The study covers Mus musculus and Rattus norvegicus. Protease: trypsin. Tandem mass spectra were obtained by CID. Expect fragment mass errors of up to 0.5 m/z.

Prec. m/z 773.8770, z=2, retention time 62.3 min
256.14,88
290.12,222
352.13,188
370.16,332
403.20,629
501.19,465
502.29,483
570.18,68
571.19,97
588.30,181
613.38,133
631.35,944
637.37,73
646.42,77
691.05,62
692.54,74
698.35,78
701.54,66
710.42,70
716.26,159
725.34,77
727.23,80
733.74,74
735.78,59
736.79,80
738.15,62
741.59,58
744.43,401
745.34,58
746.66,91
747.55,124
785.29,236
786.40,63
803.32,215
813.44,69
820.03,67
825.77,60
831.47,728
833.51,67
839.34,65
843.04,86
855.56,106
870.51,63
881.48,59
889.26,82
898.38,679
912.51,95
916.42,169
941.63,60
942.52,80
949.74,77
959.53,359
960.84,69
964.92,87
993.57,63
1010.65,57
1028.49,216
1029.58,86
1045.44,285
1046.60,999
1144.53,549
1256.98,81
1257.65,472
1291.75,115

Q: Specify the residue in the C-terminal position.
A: Arginine, R.

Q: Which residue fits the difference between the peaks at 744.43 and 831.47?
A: They sit 87.04 apart, and that matches serine (S) (residue mass 87.03).

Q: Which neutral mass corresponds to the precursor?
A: The calculation (m/z − 1.00728) × 2 returns 1545.739 Da.

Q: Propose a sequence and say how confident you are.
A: [Formyl]-VQNMSQSIEVLDR
Est. probability: 0.90

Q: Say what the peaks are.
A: 256.14 (b2); 290.12 (y2); 352.13 (b3-H2O); 370.16 (b3); 403.20 (y3); 501.19 (b4); 502.29 (y4); 570.18 (b5-H2O); 571.19 (b5-NH3); 588.30 (b5); 613.38 (y5-H2O); 631.35 (y5); 637.37 (y11-H2O²⁺); 646.42 (y11²⁺); 698.35 (b6-H2O); 710.42 (y12²⁺); 716.26 (b6); 744.43 (y6); 745.34 (y6 M+1); 785.29 (b7-H2O); 803.32 (b7); 813.44 (y7-H2O); 831.47 (y7); 898.38 (b8-H2O); 916.42 (b8); 941.63 (y8-H2O); 942.52 (y8-NH3); 959.53 (y8); 1028.49 (y9-H2O or b9-NH3); 1045.44 (b9); 1046.60 (y9); 1144.53 (b10); 1257.65 (b11); 1291.75 (y11)

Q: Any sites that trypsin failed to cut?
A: Missed cleavages: none.

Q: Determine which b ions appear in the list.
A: b2, b3, b4, b5, b6, b7, b8, b9, b10 and b11.